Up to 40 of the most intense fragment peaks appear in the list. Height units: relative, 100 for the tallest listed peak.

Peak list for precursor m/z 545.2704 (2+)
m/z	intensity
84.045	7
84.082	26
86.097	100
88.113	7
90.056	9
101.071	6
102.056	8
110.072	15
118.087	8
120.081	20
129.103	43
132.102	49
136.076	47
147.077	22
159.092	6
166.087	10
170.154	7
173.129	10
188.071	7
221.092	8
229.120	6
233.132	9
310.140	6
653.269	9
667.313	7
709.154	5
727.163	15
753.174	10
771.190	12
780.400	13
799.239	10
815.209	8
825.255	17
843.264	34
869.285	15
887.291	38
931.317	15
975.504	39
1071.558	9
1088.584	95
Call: M(+15.99)LDKYIYGA (confidence 98%)
Mods: oxidation on M1
Chemical formula: C50H76N10O15S
Theoretical neutral mass: 1088.5212 Da
Error: +4.6 ppm
Share of listed intensity explained: 30%
Bond coverage: 4 of 8
Source protein: Ras-related protein Rab-28 (RAB28, P51157)
Protein positions: 78-86
Organism: Homo sapiens
Order not fixed by the main ion series: M1-Y5
Annotation: 86.097 = L/I immonium, 136.076 = Y immonium, 84.082 = K-NH3 immonium, 147.077 = y2, 780.400 = b6, 90.056 = y1, 233.132 = a2, 667.313 = b5, 310.140 = y3

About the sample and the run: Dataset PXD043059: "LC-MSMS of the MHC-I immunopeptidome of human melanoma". The sample derives from Homo sapiens. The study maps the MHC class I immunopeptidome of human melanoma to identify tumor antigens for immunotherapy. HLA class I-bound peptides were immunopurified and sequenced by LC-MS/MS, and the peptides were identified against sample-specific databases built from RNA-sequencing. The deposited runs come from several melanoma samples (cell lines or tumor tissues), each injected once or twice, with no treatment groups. Recorded for this sample: extract: MHC class I immunoprecipitated peptides. There was no protease digestion in this experiment. Spectra were acquired on orbitrap.